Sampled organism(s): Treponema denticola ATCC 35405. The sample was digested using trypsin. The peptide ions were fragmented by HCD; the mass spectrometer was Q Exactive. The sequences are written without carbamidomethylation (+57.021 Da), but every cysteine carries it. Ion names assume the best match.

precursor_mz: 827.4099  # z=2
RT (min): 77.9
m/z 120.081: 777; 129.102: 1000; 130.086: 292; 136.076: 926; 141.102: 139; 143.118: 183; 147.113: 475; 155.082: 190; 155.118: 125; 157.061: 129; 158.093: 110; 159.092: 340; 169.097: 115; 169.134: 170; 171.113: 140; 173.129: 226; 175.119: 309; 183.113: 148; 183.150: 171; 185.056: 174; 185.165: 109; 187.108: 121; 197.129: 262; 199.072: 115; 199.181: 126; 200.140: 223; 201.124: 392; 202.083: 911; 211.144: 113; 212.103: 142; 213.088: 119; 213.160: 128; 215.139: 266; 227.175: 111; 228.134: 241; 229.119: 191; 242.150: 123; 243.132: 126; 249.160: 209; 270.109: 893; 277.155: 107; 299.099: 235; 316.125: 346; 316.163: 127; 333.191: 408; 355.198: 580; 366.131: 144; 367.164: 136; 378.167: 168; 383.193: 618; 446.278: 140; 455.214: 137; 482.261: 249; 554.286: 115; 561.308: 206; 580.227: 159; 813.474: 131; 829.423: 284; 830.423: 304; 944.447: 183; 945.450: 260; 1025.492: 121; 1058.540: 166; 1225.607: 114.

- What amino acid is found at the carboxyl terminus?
  Lysine, i.e. K.

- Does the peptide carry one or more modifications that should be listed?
  No modifications to list.

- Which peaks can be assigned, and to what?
  147.113 y1+, 333.191 y2+, 446.278 y3+, 561.308 y4+, 1025.492 y8+, 1225.607 y10+, 202.083 b2+, 316.125 b3+, 129.102 y1-H2O+, 130.086 y1-NH3+, 316.163 y2-NH3+, 185.056 b2-NH3+, 299.099 b3-NH3+, 366.131 internal SDY, 378.167 internal DYV, 136.076 immonium Y, 159.092 immonium W

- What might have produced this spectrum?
  SNNLSLSDYVDIWK (99%)

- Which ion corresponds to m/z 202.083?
  The peak at m/z 202.083 comes from b2+, that is, the first 2 residues (SN), charge 1+.

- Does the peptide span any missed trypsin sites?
  No, none.